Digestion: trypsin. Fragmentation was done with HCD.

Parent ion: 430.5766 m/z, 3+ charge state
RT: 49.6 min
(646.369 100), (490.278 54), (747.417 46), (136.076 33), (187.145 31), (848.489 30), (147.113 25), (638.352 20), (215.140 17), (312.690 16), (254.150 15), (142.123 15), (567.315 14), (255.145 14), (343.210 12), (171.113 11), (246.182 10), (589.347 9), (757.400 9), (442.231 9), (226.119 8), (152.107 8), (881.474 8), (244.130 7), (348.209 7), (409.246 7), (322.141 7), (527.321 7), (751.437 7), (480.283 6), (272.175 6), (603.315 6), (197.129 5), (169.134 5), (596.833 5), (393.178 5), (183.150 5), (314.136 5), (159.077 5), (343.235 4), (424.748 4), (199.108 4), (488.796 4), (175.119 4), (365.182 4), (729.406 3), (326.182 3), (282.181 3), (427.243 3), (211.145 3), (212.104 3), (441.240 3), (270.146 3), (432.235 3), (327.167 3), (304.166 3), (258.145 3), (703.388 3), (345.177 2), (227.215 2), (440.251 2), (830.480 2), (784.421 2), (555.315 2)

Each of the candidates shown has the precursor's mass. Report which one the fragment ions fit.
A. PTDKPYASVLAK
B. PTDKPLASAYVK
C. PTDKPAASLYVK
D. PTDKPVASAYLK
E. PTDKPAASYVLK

PTDKPLASAYVK, candidate B. Counting the matched b and y ions gives 10 for A, 17 for B, 14 for C, 11 for D and 10 for E.

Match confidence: 99%
Fragment annotation:
ion	m/z
Imm-Y	136.076
y1	147.113
a2	171.113
b2	199.108
y2	246.182
b5 2+	270.146
internal PLA	282.181
b3	314.136
internal SAY	322.141
internal TDK-H2O	327.167
internal TDK	345.177
internal ASAY	393.178
y3	409.246
y8 2+	424.748
b9-H2O 2+	432.235
internal PLASA	440.251
b9 2+	441.240
b4	442.231
y4	480.283
y9 2+	488.796
y5	567.315
y11 2+	596.833
internal PLASAY	603.315
y6	638.352
y7	751.437
y8-H2O	830.480
y8	848.489
b9	881.474